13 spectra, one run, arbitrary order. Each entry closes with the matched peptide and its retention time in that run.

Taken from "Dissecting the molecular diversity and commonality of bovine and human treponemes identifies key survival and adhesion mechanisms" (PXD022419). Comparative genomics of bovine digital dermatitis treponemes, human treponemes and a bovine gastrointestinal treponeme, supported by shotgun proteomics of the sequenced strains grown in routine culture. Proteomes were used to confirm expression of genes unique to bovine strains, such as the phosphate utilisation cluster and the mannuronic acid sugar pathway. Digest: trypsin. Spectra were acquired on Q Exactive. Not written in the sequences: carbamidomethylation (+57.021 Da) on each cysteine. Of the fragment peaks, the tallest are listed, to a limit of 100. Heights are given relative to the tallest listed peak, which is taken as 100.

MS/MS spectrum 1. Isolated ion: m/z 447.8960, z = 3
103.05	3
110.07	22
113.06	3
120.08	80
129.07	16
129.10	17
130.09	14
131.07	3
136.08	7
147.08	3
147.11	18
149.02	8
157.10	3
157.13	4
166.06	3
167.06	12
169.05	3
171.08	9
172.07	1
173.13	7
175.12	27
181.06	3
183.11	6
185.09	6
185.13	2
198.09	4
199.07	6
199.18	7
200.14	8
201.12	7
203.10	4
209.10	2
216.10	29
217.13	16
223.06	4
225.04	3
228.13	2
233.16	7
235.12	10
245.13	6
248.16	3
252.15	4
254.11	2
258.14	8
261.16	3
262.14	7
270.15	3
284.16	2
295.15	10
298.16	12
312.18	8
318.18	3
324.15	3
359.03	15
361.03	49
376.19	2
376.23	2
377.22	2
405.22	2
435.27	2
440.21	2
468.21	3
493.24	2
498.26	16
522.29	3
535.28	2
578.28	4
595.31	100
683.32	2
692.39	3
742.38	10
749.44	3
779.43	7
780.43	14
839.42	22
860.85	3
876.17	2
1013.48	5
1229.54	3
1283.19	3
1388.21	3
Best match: TNLSSPFPWHR
Confidence: 0.99
Labelled peaks: 110.07 immonium H, 120.08 immonium F, 157.10 int SP-CO, 173.13 int LS-CO, 175.12 y1, 183.11 int LS-H2O, 185.09 int SP, 198.09 b2-H2O, 199.07 b2-NH3, 200.14 int NL-CO, 201.12 int LS, 216.10 b2, 217.13 int PF-CO, 228.13 int NL, 245.13 int PF, 295.15 y2-NH3, 298.16 y4 2+, 312.18 y2, 324.15 int WH, 498.26 y3, 578.28 y4-NH3, 595.31 y4, 742.38 y5, 839.42 y6, 1013.48 y8
Recorded at 44.0 min

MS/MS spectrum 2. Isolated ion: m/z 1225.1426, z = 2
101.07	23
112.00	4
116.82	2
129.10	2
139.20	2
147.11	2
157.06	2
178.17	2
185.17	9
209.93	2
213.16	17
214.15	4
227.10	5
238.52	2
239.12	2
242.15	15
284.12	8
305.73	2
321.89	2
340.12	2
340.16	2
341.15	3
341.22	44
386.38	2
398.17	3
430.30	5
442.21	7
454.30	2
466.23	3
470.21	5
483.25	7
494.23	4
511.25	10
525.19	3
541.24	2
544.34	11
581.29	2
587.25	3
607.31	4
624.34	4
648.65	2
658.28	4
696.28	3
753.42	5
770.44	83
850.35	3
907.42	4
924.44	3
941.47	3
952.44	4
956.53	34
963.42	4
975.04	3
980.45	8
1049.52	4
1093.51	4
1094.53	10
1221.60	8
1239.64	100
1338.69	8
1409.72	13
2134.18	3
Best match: VLQISDNNGVAVPADWPENGLIK
Confidence: 0.99
Labelled peaks: 129.10 y1-H2O, 147.11 y1, 185.17 a2, 213.16 b2, 214.15 int LQ-CO, 227.10 int PE, 242.15 int LQ, 284.12 int PAD, 341.22 b3, 398.17 int PENG, 430.30 y4, 454.30 b4, 511.25 int PENGL, 544.34 y5, 624.34 int PENGLI, 753.42 y7-NH3, 770.44 y7, 924.44 b9-NH3, 941.47 b9, 956.53 y8, 1239.64 y11, 1409.72 y13
Recorded at 62.5 min

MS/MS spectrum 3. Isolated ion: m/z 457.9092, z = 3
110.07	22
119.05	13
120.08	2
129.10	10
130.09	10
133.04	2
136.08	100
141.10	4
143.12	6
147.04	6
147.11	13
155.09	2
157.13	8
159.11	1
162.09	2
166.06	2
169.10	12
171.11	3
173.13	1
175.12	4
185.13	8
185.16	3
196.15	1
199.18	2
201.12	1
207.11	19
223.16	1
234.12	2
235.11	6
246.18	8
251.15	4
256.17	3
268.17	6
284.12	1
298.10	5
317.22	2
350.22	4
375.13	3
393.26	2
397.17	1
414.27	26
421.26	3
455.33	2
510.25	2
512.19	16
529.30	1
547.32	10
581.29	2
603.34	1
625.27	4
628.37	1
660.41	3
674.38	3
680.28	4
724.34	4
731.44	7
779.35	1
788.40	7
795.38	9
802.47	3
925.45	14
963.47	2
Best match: YAVIHCVDPAVK
Confidence: 0.99
Labelled peaks: 110.07 immonium H, 129.10 y1-H2O, 130.09 y1-NH3, 133.04 immonium C(cam), 136.08 immonium Y, 141.10 int PA-CO, 143.12 int AV-CO, 147.11 y1, 159.11 y3 2+, 169.10 int PA, 171.11 int AV, 207.11 a2, 223.16 int IH-CO, 235.11 b2, 246.18 y2, 251.15 int IH, 268.17 int PAV, 284.12 int DPA, 298.10 int HC, 317.22 y3, 350.22 int VIH, 375.13 int CVD, 397.17 int HCV, 414.27 y4, 421.26 int AVIH, 510.25 int VIHC, 512.19 int HCVD, 529.30 y5, 628.37 y6, 788.40 y7
Further peaks fit a co-eluting peptide: LAAISVVSR (2+), giving 175.12 y1, 185.13 b2, 256.17 b3, 547.32 y5, 660.41 y6, 731.44 y7, 802.47 y8
Recorded at 35.4 min

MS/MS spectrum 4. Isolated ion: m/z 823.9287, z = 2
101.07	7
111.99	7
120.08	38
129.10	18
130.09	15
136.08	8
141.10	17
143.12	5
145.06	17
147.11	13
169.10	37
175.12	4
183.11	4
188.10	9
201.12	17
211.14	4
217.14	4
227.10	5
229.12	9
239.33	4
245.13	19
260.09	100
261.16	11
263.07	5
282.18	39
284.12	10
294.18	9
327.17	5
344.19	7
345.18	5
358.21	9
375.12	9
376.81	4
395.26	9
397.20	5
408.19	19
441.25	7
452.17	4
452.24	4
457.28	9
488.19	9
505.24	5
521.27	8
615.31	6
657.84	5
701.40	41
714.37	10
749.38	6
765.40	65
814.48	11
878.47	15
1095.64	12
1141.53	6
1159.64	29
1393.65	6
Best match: SGDLDPAILPFIM[Oxidation]NK
Confidence: 0.99
Labelled peaks: 120.08 immonium F, 129.10 y1-H2O, 130.09 y1-NH3, 141.10 int PA-CO, 145.06 b2, 147.11 y1, 169.10 int PA, 201.12 int DL-CO, 211.14 int LP, 217.14 int PF-CO, 229.12 int DL, 245.13 int PF, 260.09 b3, 261.16 y2, 282.18 int PAI, 284.12 int DPA, 344.19 y3-CH4SO, 358.21 int LPF, 395.26 int PAIL, 408.19 y3, 457.28 y4-CH4SO, 488.19 b5, 505.24 int PFIM[Oxidation], 521.27 y4, 765.40 y6, 814.48 y7-CH4SO, 878.47 y7, 1159.64 y10
Recorded at 63.0 min

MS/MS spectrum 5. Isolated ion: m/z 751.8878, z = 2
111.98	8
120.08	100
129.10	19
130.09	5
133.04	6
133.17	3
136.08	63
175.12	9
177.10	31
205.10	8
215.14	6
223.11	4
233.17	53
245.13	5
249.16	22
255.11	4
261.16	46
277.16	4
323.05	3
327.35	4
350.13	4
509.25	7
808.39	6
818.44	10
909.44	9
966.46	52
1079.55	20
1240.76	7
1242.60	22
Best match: FIYIGTVAEYGNR
Confidence: 0.99
Labelled peaks: 120.08 immonium F, 136.08 immonium Y, 175.12 y1, 233.17 a2, 249.16 int IY-CO, 261.16 b2, 277.16 int IY, 350.13 int EYG, 509.25 y4, 808.39 y7, 909.44 y8, 966.46 y9, 1079.55 y10, 1242.60 y11
Recorded at 51.2 min

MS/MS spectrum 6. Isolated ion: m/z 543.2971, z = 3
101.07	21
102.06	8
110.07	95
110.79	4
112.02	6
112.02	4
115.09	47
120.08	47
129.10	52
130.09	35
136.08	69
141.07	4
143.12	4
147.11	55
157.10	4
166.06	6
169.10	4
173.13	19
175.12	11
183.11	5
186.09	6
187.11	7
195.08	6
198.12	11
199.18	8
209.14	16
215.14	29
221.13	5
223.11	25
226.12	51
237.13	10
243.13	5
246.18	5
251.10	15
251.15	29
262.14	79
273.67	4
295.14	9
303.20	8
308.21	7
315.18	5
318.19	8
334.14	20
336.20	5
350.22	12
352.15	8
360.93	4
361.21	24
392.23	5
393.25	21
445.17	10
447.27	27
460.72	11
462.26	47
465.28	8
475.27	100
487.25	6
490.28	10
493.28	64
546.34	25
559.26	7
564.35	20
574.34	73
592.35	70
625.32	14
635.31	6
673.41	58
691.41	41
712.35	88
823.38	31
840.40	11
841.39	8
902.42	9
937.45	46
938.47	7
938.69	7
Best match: EIIHVVPQSYTVDK
Confidence: 0.99
Labelled peaks: 101.07 immonium Q, 102.06 a1, 110.07 immonium H, 129.10 y1-H2O, 130.09 y1-NH3, 136.08 immonium Y, 147.11 y1, 198.12 int PQ-CO, 209.14 int HV-CO, 215.14 a2, 223.11 int SY-CO, 226.12 int PQ, 237.13 int HV, 243.13 b2, 251.10 int SY, 251.15 int IH, 262.14 y2, 334.14 int SYT-H2O, 336.20 int HVV, 350.22 int IHV, 352.15 int SYT, 361.21 y3, 460.72 y8-NH3 2+, 462.26 y4, 465.28 a4, 475.27 b4-H2O, 493.28 b4, 564.35 a5, 574.34 b5-H2O, 592.35 b5, 625.32 y5, 673.41 b6-H2O, 691.41 b6, 712.35 y6, 823.38 y7-NH3, 840.40 y7, 937.45 y8
Recorded at 39.8 min

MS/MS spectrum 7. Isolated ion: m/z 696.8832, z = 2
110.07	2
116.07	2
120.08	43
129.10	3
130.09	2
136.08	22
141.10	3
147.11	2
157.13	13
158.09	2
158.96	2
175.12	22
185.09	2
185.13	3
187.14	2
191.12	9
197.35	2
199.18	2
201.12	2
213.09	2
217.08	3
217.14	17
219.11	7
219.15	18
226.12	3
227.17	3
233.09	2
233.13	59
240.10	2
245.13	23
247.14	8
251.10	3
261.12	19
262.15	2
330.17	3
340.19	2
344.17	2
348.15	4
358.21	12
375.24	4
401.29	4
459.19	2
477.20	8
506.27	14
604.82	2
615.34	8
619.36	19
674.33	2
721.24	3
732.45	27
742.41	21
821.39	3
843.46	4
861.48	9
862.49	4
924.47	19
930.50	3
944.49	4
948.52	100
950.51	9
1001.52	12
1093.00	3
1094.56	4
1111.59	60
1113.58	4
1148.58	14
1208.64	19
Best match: IAPYSEILMLSR
Confidence: 0.99
Labelled peaks: 136.08 immonium Y, 157.13 a2, 158.09 y1-NH3, 175.12 y1, 185.13 b2, 199.18 int IL-CO, 201.12 int LS, 217.08 int SE, 217.14 int LM-CO, 227.17 int IL, 233.09 int YS-H2O, 233.13 int PY-CO, 245.13 int LM, 251.10 int YS, 261.12 int PY, 262.15 y2, 330.17 int SEI, 348.15 int PYS, 358.21 y3-NH3, 375.24 y3, 477.20 int PYSE, 506.27 y4, 604.82 y10 2+, 619.36 y5, 732.45 y6, 930.50 y8-H2O, 948.52 y8, 1094.56 y9-NH3, 1111.59 y9, 1208.64 y10
Recorded at 60.4 min

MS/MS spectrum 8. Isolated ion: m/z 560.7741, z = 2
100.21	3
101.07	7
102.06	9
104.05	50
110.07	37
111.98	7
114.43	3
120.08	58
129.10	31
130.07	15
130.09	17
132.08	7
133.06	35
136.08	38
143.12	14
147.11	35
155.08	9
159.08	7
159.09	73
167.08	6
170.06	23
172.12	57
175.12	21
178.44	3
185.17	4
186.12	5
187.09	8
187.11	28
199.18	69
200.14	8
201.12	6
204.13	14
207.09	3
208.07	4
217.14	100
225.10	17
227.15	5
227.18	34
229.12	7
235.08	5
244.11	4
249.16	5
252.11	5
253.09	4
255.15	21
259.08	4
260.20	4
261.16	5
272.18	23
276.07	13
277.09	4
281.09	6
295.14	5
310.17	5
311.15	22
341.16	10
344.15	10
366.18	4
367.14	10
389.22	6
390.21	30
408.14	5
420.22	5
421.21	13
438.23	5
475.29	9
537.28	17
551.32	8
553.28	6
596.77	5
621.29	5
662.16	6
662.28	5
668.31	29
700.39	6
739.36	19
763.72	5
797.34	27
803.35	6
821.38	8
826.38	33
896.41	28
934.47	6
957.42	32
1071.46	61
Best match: WLEADDMLK
Confidence: 0.95
Labelled peaks: 102.06 immonium E, 104.05 immonium M, 129.10 y1-H2O, 130.09 y1-NH3, 147.11 y1, 159.09 immonium W, 260.20 y2, 272.18 a2, 311.15 y5 2+, 621.29 y5, 803.35 y7-H2O, 821.38 y7, 934.47 y8
Recorded at 50.5 min

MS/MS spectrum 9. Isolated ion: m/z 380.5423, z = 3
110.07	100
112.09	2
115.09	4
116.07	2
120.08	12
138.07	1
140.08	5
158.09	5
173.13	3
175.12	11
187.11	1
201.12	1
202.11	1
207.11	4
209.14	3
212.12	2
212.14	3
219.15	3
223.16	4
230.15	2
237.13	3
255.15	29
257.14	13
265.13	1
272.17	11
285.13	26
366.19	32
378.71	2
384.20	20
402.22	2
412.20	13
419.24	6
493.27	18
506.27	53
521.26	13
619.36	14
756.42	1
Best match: HFVHISFPR
Confidence: 0.99
Labelled peaks: 110.07 immonium H, 112.09 immonium R-NH3, 120.08 immonium F, 158.09 y1-NH3, 173.13 int IS-CO, 175.12 y1, 201.12 int IS, 209.14 int VH-CO, 237.13 int VH, 255.15 y2-NH3, 257.14 a2, 272.17 y2, 285.13 b2, 366.19 b3-H2O, 378.71 y6 2+, 384.20 b3, 402.22 y3-NH3, 419.24 y3, 493.27 y8-NH3 2+, 506.27 y4, 521.26 b4, 619.36 y5, 756.42 y6
Recorded at 40.8 min

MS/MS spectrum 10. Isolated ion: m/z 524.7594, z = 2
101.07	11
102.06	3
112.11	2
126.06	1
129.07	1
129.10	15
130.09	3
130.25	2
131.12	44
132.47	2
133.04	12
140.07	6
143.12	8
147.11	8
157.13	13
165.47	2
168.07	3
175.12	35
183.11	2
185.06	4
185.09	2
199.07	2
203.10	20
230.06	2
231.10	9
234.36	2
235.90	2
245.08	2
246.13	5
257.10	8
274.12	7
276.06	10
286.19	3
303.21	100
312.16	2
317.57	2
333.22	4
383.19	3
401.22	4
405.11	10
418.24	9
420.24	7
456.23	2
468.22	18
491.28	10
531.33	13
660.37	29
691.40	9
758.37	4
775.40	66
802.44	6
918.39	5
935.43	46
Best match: LCDELDKR
Confidence: 0.99
Labelled peaks: 102.06 immonium E, 133.04 immonium C(cam), 175.12 y1, 245.08 int DE, 246.13 a2, 274.12 b2, 276.06 int CD, 286.19 y2-NH3, 303.21 y2, 405.11 int CDE, 418.24 y3, 468.22 y7 2+, 531.33 y4, 660.37 y5, 758.37 y6-NH3, 775.40 y6, 935.43 y7
Recorded at 22.3 min

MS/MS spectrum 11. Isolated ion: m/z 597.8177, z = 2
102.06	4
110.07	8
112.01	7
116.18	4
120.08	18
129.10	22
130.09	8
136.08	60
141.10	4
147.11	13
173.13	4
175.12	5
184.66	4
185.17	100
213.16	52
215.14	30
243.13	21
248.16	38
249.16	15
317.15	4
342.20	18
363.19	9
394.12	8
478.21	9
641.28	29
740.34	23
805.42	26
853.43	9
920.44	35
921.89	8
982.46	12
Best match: VIEIVYDDTK
Confidence: 0.99
Labelled peaks: 102.06 immonium E, 129.10 y1-H2O, 130.09 y1-NH3, 136.08 immonium Y, 147.11 y1, 185.17 a2, 213.16 b2, 215.14 int IE-CO, 243.13 int IE, 248.16 y2, 342.20 b3, 363.19 y3, 394.12 int YDD, 478.21 y4, 641.28 y5, 740.34 y6, 853.43 y7, 982.46 y8
Recorded at 40.5 min

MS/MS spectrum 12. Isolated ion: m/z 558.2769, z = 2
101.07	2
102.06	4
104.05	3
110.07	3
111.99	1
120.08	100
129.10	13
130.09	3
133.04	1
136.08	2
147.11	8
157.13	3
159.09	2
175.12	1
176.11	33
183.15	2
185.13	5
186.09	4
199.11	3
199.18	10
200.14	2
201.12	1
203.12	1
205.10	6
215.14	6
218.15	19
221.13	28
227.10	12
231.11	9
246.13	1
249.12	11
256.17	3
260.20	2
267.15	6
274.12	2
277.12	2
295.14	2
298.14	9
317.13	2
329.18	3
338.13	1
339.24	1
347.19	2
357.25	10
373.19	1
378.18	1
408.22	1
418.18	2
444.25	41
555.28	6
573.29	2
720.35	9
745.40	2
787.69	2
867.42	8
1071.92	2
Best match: FTFFEPEAK
Confidence: 0.99
Labelled peaks: 102.06 immonium E, 120.08 immonium F, 129.10 y1-H2O, 130.09 y1-NH3, 147.11 y1, 199.11 int EP-CO, 200.14 y2-H2O, 201.12 y2-NH3, 218.15 y2, 221.13 a2, 227.10 int EP, 231.11 b2-H2O, 249.12 b2, 267.15 int FF-CO, 277.12 int FE, 295.14 int FF, 298.14 int PEA, 329.18 y3-H2O, 347.19 y3, 378.18 b3-H2O, 444.25 y4, 555.28 y5-H2O, 573.29 y5, 720.35 y6, 867.42 y7
Recorded at 48.8 min

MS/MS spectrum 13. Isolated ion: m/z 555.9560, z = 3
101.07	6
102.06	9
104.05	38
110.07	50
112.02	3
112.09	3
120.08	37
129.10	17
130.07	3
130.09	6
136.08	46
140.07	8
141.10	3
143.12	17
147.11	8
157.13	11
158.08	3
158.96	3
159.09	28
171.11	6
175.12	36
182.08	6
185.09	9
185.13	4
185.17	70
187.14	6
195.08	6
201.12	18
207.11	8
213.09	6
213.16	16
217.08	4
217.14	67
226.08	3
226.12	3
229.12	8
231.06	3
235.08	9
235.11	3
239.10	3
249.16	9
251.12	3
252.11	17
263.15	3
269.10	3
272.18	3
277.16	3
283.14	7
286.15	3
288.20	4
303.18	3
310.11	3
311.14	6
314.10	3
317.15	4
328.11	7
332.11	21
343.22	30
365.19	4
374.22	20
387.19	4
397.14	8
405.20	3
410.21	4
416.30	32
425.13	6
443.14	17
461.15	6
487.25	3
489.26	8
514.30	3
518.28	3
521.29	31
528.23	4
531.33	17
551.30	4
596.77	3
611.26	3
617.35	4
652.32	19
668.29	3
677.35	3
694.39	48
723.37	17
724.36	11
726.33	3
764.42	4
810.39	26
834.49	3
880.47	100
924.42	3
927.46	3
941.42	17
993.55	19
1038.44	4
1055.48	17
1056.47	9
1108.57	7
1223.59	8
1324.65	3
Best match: LVETDDIWYDKIR
Confidence: 0.99
Labelled peaks: 102.06 immonium E, 112.09 immonium R-NH3, 136.08 immonium Y, 159.09 immonium W, 175.12 y1, 185.17 a2, 213.16 b2, 288.20 y2, 314.10 int TDD-H2O, 332.11 int TDD, 416.30 y3, 461.15 int ETDD, 514.30 y4-NH3, 531.33 y4, 694.39 y5, 880.47 y6, 993.55 y7, 1108.57 y8, 1223.59 y9, 1324.65 y10
Further peaks fit a co-eluting peptide: MIINHNMSAMFAQR (3+), giving 303.18 y2, 374.22 y3, 521.29 y4, 652.32 y5, 723.37 b6, 810.39 y7, 1055.48 y9
Recorded at 46.9 min